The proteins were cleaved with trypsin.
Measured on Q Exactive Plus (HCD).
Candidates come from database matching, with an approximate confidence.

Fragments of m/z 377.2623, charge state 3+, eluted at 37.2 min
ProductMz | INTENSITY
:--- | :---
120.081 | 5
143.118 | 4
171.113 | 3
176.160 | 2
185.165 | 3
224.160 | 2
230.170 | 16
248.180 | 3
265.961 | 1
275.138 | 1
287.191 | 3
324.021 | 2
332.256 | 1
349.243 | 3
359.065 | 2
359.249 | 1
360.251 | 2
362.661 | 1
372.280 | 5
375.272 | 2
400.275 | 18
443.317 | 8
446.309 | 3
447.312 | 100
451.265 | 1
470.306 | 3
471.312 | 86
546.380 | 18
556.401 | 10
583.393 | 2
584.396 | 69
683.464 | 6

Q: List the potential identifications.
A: [+229.1629]-GLALVAK[+229.1629] - probable, 95%

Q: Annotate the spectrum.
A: {"447.312": "y2", "224.160": "y2++", "546.380": "y3", "287.191": "b1", "400.275": "b2", "471.312": "b3", "584.396": "b4", "683.464": "b5", "359.249": "y1-NH3", "372.280": "a2", "443.317": "a3", "556.401": "a4", "143.118": "int. VA-CO", "171.113": "int. VA", "230.170": "intact tag"}

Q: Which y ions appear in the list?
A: y2 and y3.

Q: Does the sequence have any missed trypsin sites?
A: No missed sites.

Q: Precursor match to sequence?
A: Expected m/z 377.2618; deviation +1.3 ppm.